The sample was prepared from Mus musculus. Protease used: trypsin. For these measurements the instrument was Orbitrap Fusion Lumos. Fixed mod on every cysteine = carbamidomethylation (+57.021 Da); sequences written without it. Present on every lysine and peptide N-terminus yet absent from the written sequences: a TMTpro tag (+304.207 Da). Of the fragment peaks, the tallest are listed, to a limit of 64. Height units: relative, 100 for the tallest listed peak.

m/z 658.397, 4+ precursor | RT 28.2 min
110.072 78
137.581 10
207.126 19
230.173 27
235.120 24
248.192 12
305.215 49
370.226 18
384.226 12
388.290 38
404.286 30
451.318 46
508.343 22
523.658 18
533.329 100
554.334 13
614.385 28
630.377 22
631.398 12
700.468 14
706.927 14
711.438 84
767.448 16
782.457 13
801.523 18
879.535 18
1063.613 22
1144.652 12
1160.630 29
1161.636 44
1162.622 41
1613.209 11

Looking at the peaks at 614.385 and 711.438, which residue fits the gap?
The gap is 97.053, which matches proline (P), residue mass 97.053.

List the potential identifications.
#1 VEPHTGPLKPSPAPYK: 99%

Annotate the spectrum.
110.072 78 immonium H
137.581 10 ?
207.126 19 PH-CO internal
230.173 27 ?
235.120 24 PH internal
248.192 12 ?
305.215 49 intact tag
370.226 18 ?
384.226 12 b4 2+
388.290 38 ?
404.286 30 b1
451.318 46 y1
508.343 22 ?
523.658 18 ?
533.329 100 b2
554.334 13 ?
614.385 28 y2
630.377 22 b3
631.398 12 ?
700.468 14 GPLK internal
706.927 14 ?
711.438 84 y3
767.448 16 b4
782.457 13 ?
801.523 18 ?
879.535 18 y5
1063.613 22 y7
1144.652 12 ?
1160.630 29 ?
1161.636 44 ?
1162.622 41 ?
1613.209 11 ?

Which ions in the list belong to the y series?
y1, y2, y3, y5 and y7.

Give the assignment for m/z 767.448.
The signal at m/z 767.448 is annotated b4: the first 4 residues (VEPH), charge 1+.

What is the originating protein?
Inhibitory synaptic factor 1 (Insyn1, Q8CD60), residues 223 to 238.